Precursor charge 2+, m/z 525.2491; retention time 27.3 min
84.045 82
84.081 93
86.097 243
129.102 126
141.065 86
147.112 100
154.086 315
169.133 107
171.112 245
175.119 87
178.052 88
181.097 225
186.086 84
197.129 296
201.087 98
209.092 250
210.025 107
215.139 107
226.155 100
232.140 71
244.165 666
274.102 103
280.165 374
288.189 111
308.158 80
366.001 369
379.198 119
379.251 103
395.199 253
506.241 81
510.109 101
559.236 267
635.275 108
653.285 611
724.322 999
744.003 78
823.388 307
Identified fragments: y1 (175.119), y2 (232.140), y3 (395.199), y5 (653.285), y6 (724.322), y7 (823.388), y4-H2O (506.241), y5-H2O (635.275), b2-H2O (209.092), b3-H2O (308.158), b4-H2O (379.198), imm E-H2O (84.045)
Top candidate: EPVAEEYGR (confidence 99%)
Mods: none
Monoisotopic mass: 1048.4825 Da
Precursor mass error: +1.1 ppm
Explained intensity: 40%
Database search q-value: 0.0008
Source protein: Alanine dehydrogenase (RAM_40805, A0A9R0P5D0)
Organism: Amycolatopsis mediterranei
Measured neutral mass: 1048.484 Da
Order not shown by the fragments: E1-P2

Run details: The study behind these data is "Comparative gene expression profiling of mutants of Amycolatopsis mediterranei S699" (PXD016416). Species of origin: Amycolatopsis mediterranei S699. The sample: material: cells. The protein sample was treated with trypsin for digestion. What were the spectra measured on? Q Exactive.